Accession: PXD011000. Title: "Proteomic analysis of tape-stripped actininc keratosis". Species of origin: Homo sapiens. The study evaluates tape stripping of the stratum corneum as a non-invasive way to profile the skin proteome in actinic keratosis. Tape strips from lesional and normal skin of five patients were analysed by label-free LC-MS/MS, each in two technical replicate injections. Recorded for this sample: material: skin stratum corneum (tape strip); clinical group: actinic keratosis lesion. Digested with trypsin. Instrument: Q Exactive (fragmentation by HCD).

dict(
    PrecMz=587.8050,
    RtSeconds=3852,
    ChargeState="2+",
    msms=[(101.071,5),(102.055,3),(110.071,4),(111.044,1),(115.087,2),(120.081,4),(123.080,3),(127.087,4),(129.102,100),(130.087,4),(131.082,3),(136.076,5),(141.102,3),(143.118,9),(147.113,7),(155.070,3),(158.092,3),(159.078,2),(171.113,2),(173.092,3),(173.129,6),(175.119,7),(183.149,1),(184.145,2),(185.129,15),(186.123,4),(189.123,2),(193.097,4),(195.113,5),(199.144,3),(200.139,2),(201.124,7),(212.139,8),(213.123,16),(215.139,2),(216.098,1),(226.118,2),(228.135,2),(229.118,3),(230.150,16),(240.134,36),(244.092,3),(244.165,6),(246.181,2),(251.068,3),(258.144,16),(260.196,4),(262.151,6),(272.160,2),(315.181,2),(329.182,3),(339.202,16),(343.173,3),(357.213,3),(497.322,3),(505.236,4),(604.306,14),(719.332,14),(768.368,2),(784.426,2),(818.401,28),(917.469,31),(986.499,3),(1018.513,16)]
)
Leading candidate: [Carbamidomethyl]-VTVVDVNESR, 85%
Monoisotopic mass: 1173.5990 Da
Mass error: -3.0 ppm
Backbone bonds with an ion: 9 of 9
From protein: UDP-glucose 6-dehydrogenase (UGDH, O60701)
Precursor neutral mass: 1173.595 Da
Fragment matches:
175.119 → y1
262.151 → y2
505.236 → y4
604.306 → y5
719.332 → y6
818.401 → y7
917.469 → y8
1018.513 → y9
258.144 → b2
357.213 → b3
784.426 → b7
158.092 → y1-NH3
240.134 → b2-H2O
339.202 → b3-H2O
129.102 → a1
230.150 → a2
173.129 → int(TV-CO)
199.144 → int(VV)
201.124 → int(TV)
216.098 → int(NE-CO)
244.092 → int(NE)
102.055 → imm E